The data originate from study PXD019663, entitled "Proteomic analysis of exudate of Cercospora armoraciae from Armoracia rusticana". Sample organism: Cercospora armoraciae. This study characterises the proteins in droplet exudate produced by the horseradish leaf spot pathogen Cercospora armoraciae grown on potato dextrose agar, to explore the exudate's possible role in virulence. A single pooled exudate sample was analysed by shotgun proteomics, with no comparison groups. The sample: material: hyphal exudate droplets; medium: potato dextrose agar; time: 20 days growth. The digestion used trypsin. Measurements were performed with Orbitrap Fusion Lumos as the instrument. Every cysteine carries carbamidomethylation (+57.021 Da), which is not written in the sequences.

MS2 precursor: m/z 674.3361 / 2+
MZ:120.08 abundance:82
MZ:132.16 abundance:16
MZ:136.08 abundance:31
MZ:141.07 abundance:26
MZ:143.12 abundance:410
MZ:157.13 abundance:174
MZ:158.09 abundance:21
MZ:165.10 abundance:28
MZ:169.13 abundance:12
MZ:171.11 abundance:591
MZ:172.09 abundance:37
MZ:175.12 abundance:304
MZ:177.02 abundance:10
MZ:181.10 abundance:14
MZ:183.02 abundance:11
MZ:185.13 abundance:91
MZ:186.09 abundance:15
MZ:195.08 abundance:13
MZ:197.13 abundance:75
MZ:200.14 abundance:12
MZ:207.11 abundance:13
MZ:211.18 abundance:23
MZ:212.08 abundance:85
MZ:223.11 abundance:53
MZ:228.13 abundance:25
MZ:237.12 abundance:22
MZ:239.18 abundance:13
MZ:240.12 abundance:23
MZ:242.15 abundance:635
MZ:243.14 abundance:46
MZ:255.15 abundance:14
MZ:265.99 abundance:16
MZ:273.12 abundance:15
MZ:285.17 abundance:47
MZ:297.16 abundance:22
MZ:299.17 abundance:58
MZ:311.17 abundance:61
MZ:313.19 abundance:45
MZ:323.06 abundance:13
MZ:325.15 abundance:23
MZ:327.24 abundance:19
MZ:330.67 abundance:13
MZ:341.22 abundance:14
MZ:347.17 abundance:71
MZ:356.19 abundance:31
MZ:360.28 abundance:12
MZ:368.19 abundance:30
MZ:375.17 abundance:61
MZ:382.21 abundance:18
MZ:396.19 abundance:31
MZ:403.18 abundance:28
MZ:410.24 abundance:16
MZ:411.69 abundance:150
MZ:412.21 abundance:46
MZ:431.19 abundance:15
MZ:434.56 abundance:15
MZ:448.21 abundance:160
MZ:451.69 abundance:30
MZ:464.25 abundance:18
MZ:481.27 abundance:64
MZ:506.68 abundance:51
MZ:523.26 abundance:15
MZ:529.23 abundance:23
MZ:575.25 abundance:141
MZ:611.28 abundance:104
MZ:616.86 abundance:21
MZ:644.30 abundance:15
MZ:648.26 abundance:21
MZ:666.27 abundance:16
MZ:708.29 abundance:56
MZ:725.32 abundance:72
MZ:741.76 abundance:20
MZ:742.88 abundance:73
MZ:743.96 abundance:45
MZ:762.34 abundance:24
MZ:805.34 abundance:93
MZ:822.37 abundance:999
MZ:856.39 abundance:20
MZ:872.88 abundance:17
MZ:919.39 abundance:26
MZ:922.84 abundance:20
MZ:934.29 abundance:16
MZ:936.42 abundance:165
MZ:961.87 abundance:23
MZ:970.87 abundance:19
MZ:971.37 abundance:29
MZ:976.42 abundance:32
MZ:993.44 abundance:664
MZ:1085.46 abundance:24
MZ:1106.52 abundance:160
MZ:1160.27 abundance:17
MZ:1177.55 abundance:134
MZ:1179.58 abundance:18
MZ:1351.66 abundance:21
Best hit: AVALGNPNYTGDR
Posterior probability: 99%
Mods: none | Chemical formula: C57H90N18O20 | Theoretical neutral mass: 1346.6579 Da | Precursor error: -0.2 ppm | Share of listed intensity explained: 72% | Bonds covered: 10 of 12 | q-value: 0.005 | Precursor neutral mass: 1346.658 Da | Order not shown by the fragments: A1-V2, G11-D12
Annotation: 822.37 [y7]; 993.44 [y9]; 242.15 [b3]; 171.11 [b2]; 143.12 [a2]; 175.12 [y1]; 157.13 [internal-AL-28]; 936.42 [y8]; 1106.52 [y10]; 448.21 [y4]; 411.69 [y7^2+]; 611.28 [y5]; 805.34 [y7-17]; 185.13 [internal-AL]; 725.32 [y6]; 347.17 [y3]; 375.17 [internal-PNY]; 708.29 [y6-17]; 976.42 [y9-17]; 356.19 [internal-ALGN]; 136.08 [imm(Y)]; 403.18 [y7-17^2+]; 919.39 [y8-17]; 648.26 [internal-PNYTGD]; 158.09 [y1-17]; 382.21 [internal-LGNP]; 431.19 [y4-17]; 273.12 [y2-17]; 341.22 [internal-VALG]